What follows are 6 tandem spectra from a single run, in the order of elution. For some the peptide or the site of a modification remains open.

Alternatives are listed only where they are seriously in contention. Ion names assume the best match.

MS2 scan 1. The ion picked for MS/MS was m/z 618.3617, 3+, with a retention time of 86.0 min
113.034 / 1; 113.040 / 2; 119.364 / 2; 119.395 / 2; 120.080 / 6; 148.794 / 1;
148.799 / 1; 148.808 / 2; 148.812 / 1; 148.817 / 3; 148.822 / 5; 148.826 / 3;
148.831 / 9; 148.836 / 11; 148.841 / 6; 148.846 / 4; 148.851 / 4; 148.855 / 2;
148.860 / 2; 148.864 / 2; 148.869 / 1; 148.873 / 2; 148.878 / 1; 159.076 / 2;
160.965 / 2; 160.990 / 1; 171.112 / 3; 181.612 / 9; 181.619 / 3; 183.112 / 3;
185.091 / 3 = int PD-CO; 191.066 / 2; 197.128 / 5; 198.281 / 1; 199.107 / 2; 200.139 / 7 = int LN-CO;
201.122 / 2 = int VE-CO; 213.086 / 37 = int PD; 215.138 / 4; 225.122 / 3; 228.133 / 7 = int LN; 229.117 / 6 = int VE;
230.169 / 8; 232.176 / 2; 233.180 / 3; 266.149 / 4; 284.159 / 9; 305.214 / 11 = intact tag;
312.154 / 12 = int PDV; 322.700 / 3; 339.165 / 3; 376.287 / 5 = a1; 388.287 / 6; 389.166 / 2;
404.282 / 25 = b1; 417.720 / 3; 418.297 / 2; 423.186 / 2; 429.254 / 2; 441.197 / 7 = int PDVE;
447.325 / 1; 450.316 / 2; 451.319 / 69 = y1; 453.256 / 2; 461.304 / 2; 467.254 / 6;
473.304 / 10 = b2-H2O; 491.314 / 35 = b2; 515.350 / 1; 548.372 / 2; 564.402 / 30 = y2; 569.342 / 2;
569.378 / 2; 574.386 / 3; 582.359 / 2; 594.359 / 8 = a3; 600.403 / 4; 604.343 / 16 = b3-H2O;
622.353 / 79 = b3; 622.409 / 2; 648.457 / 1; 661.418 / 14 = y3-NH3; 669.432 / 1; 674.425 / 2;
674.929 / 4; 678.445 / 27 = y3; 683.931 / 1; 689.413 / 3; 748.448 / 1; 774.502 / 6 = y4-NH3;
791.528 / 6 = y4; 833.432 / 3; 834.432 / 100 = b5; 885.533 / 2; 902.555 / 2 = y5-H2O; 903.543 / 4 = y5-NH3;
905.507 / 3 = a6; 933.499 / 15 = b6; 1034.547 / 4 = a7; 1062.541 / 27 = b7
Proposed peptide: [TMTpro]-VSMPDVELNLK[TMTpro] (almost certain)
Modified residues: a TMTpro tag on the N-terminus and a TMTpro tag on K11

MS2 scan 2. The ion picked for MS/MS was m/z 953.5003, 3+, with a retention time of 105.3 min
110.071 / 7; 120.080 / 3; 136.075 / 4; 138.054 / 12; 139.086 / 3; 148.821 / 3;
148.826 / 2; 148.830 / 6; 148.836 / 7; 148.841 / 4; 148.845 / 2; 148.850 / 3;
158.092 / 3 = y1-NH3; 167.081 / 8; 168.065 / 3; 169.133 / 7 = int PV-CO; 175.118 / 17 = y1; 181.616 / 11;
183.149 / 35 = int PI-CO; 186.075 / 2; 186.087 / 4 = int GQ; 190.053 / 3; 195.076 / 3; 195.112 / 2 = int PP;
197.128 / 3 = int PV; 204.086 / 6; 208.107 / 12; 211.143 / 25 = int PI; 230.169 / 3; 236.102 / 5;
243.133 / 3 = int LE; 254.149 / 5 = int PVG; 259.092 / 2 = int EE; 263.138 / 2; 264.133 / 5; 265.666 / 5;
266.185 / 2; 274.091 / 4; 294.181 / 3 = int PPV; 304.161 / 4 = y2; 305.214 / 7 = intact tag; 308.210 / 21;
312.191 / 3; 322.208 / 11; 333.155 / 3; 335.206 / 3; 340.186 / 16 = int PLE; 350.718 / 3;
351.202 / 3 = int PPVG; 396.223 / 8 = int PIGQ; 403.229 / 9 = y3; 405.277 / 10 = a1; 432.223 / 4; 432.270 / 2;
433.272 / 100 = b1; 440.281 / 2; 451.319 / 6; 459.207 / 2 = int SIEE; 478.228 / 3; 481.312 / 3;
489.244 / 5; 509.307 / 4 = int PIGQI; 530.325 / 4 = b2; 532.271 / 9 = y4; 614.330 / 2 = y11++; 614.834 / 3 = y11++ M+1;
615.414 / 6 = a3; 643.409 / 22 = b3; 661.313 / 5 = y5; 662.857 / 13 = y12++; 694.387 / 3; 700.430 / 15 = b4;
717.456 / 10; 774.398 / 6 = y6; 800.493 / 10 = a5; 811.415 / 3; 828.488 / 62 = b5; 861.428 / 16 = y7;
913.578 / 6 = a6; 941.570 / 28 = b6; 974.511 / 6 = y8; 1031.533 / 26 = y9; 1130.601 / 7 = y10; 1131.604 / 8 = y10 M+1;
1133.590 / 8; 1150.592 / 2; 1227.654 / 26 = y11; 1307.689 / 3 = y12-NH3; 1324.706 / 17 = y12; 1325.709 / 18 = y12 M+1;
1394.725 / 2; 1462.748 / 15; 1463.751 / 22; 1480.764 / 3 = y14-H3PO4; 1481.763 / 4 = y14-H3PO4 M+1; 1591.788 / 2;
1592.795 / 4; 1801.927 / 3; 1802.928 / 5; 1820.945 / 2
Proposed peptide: [TMTpro]-QPIGQIPLESS[Phospho]PPVGLSIEEVER (more likely than not); [TMTpro]-QPIGQIPLES[Phospho]SPPVGLSIEEVER (less likely)
The fragments leave the site open.

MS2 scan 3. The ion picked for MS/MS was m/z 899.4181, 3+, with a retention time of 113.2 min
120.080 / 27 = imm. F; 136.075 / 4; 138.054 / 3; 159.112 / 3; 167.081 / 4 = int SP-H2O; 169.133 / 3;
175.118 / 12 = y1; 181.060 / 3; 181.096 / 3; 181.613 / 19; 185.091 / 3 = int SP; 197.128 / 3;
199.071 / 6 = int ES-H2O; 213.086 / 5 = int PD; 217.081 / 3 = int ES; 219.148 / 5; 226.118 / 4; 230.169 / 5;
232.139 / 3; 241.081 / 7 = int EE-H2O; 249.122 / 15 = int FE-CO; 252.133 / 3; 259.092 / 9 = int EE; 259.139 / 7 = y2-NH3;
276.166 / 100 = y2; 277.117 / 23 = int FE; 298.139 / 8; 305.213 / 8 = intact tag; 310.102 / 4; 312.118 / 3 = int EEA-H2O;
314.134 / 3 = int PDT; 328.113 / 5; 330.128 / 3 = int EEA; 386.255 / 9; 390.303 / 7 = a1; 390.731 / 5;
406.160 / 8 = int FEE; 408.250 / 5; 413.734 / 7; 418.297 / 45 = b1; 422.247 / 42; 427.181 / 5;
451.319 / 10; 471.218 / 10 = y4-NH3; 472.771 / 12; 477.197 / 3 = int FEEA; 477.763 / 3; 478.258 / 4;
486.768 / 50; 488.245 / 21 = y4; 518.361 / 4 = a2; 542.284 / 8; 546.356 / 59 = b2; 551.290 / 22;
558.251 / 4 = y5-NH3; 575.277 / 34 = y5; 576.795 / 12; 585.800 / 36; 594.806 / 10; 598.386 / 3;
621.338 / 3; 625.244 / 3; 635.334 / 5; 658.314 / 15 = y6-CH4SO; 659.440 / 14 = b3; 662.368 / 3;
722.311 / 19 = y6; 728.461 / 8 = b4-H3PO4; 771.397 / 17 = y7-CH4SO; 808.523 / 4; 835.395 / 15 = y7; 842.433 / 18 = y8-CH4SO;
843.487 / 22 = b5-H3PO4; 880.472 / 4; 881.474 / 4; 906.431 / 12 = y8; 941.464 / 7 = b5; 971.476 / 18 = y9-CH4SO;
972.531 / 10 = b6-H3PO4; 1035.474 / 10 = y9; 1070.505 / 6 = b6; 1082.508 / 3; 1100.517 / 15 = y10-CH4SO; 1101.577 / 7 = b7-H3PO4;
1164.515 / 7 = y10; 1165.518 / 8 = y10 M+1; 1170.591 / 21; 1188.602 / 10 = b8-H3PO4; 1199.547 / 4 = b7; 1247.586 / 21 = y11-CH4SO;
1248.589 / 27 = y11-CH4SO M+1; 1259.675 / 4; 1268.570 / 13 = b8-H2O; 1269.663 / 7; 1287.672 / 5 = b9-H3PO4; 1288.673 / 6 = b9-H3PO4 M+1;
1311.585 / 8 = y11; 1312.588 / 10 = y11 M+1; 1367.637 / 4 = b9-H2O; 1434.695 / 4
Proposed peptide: [TMTpro]-LQLS[Phospho]DEESVFEEALM[Oxidation]SPDTR (almost certain)
Modified residues: a TMTpro tag on the N-terminus, phosphorylation on S4 and oxidation on M15

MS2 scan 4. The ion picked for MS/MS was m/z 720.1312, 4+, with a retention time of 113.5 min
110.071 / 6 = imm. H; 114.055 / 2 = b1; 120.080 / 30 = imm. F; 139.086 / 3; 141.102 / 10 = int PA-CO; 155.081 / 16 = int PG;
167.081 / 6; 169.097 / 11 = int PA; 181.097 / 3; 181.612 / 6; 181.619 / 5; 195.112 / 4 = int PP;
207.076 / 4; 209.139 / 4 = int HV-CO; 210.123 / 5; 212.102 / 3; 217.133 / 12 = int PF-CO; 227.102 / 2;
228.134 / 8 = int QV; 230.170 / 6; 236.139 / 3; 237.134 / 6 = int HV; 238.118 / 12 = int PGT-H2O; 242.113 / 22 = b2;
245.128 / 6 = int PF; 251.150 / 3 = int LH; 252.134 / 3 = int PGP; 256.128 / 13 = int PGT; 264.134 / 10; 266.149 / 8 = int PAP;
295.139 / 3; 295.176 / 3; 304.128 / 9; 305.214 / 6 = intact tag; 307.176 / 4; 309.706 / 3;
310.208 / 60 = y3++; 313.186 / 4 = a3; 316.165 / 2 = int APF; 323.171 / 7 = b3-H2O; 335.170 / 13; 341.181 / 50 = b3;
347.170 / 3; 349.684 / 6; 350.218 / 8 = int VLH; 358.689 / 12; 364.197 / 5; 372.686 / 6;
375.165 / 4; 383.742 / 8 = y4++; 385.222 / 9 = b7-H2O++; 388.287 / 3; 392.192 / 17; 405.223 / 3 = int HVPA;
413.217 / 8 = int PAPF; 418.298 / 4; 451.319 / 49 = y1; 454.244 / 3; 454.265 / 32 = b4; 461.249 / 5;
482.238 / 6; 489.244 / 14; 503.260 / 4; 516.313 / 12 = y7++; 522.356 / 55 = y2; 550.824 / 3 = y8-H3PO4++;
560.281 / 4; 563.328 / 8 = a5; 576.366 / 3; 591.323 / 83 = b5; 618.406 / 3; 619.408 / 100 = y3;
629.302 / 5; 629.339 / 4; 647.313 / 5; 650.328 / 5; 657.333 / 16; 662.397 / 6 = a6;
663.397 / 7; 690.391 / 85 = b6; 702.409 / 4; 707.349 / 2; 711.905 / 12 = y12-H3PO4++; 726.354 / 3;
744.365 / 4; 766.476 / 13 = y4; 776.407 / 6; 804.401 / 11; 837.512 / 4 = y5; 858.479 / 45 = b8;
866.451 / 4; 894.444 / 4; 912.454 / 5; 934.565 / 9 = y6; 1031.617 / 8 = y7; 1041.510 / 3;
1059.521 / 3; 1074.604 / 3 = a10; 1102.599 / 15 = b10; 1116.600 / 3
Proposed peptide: [Acetyl]-AQVLHVPAPFPGTPGPAS[Phospho]PPAFPAK[TMTpro] (almost certain)
Modified residues: acetylation on the N-terminus, phosphorylation on S18 and a TMTpro tag on K25

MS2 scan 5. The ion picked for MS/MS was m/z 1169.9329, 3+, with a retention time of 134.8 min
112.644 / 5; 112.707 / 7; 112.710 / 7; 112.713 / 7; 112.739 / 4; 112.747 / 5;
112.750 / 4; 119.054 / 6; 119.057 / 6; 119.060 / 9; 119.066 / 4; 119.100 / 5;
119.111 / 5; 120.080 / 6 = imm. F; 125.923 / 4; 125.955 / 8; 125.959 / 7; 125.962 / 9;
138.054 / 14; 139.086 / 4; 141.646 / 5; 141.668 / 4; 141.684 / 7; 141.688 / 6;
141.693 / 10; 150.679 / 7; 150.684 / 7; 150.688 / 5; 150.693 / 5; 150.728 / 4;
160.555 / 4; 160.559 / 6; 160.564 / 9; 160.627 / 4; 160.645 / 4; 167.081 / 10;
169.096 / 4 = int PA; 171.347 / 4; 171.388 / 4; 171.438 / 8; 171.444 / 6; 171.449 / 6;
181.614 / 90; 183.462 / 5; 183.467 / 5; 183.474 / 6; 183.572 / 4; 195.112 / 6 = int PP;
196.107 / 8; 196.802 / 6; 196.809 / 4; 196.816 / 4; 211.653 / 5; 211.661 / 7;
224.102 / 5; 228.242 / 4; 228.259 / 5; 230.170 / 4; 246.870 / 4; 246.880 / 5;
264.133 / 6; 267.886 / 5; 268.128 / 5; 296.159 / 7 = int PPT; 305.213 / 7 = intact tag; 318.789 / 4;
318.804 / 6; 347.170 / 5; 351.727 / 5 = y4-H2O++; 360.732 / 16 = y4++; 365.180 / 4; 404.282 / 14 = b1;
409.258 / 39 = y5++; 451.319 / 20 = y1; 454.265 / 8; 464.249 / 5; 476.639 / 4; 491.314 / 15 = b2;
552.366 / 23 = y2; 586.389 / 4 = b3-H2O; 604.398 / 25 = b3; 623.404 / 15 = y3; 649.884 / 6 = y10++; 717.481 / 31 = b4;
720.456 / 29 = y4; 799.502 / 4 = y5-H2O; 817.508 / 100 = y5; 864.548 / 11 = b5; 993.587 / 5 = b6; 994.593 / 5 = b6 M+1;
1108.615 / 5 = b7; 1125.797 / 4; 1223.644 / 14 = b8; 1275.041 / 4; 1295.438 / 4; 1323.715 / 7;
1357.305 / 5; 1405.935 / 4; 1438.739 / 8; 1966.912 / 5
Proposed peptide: [TMTpro]-VSLLFEDDVDSGGSLFGS[Phospho]PPTSVPPATK[TMTpro] (about even); [TMTpro]-VSLLFEDDVDS[Phospho]GGSLFGSPPTSVPPATK[TMTpro] (less likely); [TMTpro]-VSLLFEDDVDSGGS[Phospho]LFGSPPTSVPPATK[TMTpro] (less likely)
The fragments leave the site open.

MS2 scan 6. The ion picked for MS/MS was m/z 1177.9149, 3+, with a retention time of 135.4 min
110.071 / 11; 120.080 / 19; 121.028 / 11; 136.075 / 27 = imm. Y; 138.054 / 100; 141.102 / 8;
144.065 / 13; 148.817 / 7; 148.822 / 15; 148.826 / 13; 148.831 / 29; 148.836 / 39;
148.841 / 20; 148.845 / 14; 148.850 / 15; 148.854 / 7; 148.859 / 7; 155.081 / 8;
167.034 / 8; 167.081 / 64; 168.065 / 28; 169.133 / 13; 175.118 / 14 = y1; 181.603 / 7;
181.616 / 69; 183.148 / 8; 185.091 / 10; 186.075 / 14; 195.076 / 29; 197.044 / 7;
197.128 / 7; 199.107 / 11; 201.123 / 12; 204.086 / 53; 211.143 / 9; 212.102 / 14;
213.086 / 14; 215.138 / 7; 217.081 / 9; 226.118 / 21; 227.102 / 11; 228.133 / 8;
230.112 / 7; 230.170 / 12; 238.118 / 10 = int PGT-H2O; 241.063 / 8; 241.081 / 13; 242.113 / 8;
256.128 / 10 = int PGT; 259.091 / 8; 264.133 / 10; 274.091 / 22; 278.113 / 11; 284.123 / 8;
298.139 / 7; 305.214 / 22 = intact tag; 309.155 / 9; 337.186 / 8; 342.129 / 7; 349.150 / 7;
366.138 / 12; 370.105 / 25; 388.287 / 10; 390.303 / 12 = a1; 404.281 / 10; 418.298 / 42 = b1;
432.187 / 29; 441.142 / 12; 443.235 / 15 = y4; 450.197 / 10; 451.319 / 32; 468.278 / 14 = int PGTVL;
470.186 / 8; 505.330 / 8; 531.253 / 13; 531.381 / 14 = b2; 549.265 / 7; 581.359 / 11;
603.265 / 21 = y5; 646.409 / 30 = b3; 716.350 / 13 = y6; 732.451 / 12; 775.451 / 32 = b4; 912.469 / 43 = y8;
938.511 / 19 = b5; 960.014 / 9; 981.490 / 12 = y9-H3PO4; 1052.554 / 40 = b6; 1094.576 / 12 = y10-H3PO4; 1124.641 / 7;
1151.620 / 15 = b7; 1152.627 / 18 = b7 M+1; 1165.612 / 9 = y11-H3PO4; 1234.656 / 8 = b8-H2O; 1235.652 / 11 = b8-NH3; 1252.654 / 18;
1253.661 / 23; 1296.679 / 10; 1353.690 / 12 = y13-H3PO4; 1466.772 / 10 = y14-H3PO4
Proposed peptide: [TMTpro]-LLDEYNVTPS[Phospho]PPGTVLTSALS[Phospho]PVIC[Carbamidomethyl]GPNR (about even); [TMTpro]-LLDEYNVT[Phospho]PSPPGTVLTSALS[Phospho]PVIC[Carbamidomethyl]GPNR (about even); [TMTpro]-LLDEYNVTPSPPGT[Phospho]VLTSALS[Phospho]PVIC[Carbamidomethyl]GPNR (less likely)
The fragments leave the site open.

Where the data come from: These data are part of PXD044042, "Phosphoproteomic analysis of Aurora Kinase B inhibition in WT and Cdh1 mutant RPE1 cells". The analysed material came from Homo sapiens. Recorded for this sample: strain: RPE1; material: cells; tmt mix: wild type and Cdh1 mutant, barasertib and untreated. The protease here was trypsin. Spectra were recorded on Orbitrap Eclipse using HCD fragmentation.